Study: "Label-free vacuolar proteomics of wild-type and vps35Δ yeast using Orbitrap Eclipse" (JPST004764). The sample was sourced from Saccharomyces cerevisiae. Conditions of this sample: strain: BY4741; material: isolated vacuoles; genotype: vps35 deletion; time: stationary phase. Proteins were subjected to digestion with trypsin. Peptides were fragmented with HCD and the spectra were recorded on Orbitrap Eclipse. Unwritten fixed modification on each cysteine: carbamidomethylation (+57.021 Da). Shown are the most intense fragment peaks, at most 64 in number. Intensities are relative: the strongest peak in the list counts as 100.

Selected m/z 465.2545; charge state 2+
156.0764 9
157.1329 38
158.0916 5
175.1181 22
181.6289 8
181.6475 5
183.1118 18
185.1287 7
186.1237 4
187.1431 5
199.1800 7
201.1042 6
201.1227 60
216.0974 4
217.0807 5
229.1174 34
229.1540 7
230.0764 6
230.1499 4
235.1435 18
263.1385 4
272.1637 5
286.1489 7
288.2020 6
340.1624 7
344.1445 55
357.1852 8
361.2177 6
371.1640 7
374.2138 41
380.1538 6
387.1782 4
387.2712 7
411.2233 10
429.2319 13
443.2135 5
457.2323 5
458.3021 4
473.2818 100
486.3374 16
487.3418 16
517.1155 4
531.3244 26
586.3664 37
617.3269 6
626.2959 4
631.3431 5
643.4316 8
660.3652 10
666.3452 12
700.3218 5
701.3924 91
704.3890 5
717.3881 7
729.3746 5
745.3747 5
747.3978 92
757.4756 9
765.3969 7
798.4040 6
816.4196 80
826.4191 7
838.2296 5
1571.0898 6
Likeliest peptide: LDDIVAQR (confidence 99%)
Chemical formula: C39H68N12O14 | Calculated monoisotopic mass: 928.4978 Da | Matched intensity: 54% | Cleavages seen: 6 of 7 | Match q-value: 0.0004 | From protein: U1 SNP1-associating protein 1 (USA1, Q03714) | Protein positions: 787-794 | Taxon: Saccharomyces cerevisiae | Precursor neutral mass: 928.494 Da | Residues whose order the peaks leave open: A6-Q7
Fragment matches:
156.0764 9 ?
157.1329 38 ?
158.0916 5 y_1-NH3
175.1181 22 y_1
181.6289 8 ?
181.6475 5 ?
183.1118 18 ?
185.1287 7 ?
186.1237 4 ?
187.1431 5 ?
199.1800 7 ?
201.1042 6 ?
201.1227 60 a_2
216.0974 4 ?
217.0807 5 ?
229.1174 34 b_2
229.1540 7 ?
230.0764 6 ?
230.1499 4 ?
235.1435 18 ?
263.1385 4 ?
272.1637 5 ?
286.1489 7 y_2-NH3
288.2020 6 ?
340.1624 7 ?
344.1445 55 b_3
357.1852 8 y_3-NH3
361.2177 6 ?
371.1640 7 ?
374.2138 41 y_3
380.1538 6 ?
387.1782 4 ?
387.2712 7 ?
411.2233 10 ?
429.2319 13 a_4
443.2135 5 internal DDIV
457.2323 5 b_4
458.3021 4 ?
473.2818 100 y_4
486.3374 16 ?
487.3418 16 ?
517.1155 4 ?
531.3244 26 ?
586.3664 37 y_5
617.3269 6 ?
626.2959 4 ?
631.3431 5 ?
643.4316 8 ?
660.3652 10 ?
666.3452 12 ?
700.3218 5 ?
701.3924 91 y_6
704.3890 5 ?
717.3881 7 ?
729.3746 5 ?
745.3747 5 ?
747.3978 92 ?
757.4756 9 ?
765.3969 7 ?
798.4040 6 y_7-H2O
816.4196 80 y_7
826.4191 7 ?
838.2296 5 ?
1571.0898 6 ?